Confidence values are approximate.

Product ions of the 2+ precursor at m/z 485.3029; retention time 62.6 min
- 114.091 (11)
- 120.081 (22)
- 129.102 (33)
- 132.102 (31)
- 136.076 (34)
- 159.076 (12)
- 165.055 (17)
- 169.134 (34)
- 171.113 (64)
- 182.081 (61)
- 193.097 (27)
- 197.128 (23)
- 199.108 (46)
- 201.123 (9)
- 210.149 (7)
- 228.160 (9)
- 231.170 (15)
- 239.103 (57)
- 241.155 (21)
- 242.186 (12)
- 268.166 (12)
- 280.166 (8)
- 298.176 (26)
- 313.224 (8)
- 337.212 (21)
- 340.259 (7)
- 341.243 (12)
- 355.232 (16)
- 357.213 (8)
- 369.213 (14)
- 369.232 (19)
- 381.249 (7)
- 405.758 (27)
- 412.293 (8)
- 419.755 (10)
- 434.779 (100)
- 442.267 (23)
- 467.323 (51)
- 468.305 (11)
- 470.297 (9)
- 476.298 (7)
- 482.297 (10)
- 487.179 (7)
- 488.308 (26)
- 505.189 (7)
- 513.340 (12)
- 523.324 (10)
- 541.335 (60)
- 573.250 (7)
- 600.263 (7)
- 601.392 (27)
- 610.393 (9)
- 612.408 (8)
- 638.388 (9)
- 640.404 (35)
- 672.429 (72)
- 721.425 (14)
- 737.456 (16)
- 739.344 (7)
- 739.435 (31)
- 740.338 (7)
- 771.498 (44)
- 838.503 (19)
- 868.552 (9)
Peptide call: TPVALKEVL (prob. 0.99)
Calculated mass: 968.5906 Da; Explained intensity: 53%; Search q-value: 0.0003; Protein: Netrin receptor UNC5B (UNC5B, Q8IZJ1); Protein positions: 720-728; Protein's organism: Homo sapiens
Fragment assignments: y1 at 132.102 | y2 at 231.170 | y4 at 488.308 | y5 at 601.392 | y6 at 672.429 | y7 at 771.498 | y8 at 868.552 | y8++ at 434.779 | b2 at 199.108 | b3 at 298.176 | b4 at 369.213 | b5 at 482.297 | b6 at 610.393 | b7 at 739.435 | b8 at 838.503 | b8++ at 419.755 | y1-H2O at 114.091 | y4-H2O at 470.297 | b3-H2O at 280.166 | b7-H2O at 721.425 | a2 at 171.113 | parent-H2O++ at 476.298 | int. PV-CO at 169.134 | int. PV at 197.128 | int. LK at 242.186 | int. PVA at 268.166 | int. ALK at 313.224 | int. KEV at 357.213 | int. PVAL at 381.249 | int. VALK at 412.293 | int. ALKE at 442.267 | int. PVALKE at 638.388

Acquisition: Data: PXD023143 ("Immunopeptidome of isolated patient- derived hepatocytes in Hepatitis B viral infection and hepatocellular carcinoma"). Species sampled: Homo sapiens. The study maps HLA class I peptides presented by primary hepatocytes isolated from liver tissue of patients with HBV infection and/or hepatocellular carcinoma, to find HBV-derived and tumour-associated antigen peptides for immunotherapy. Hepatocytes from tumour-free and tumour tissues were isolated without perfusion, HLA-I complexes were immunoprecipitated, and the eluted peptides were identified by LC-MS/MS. Experimental condition: extract: HLA-I bound peptides (immunoprecipitation). The analysis was done without digesting the sample with a protease. Fragmentation: HCD; instrument: Orbitrap Fusion Lumos.